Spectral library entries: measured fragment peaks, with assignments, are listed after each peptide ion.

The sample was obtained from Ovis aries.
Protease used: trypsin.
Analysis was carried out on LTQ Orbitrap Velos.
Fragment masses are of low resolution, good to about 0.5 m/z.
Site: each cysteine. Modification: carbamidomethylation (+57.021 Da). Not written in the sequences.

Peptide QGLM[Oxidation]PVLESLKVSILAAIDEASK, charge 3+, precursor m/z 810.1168
282.0 9
337.3 13
428.3 30 b4-H2O
429.2 55 b4-NH3
434.3 23 y4
446.2 10 b4
541.3 12
549.3 30 y5
550.4 10 y5 13C
598.4 9
624.5 17
625.5 27
626.4 9
647.5 14 b12-H2O++
654.1 8
662.4 53 y6
663.5 17 y6 13C
673.6 12
682.7 21
691.6 9
733.4 99 y7
734.5 29 y7 13C
737.4 17
738.5 26 b7-NH3
739.5 17
756.7 11 b14++
757.4 15
763.6 10
765.5 9
767.6 14
773.2 15 y15++
774.5 10
775.4 10
852.6 9
866.6 25 b8-H2O
867.6 23
870.6 11
884.6 17 b8
917.5 100 y9
918.6 48 y9 13C
919.8 10
935.5 16
941.7 9
953.6 13 b9-H2O
992.5 62 y19++
993.1 17
1029.0 12
1030.7 34 y10
1031.6 11 y10 13C
1048.7 9
1049.6 10
1065.8 20 y20++
1066.7 48 b10-H2O
1067.6 24
1084.0 9
1084.7 11 b10
1085.6 11
1117.7 71 y11
1118.8 31 y11 13C
1216.8 26 y12
1217.9 18 y12 13C
1294.9 10
1363.8 13
1364.8 15
Confidence: 99%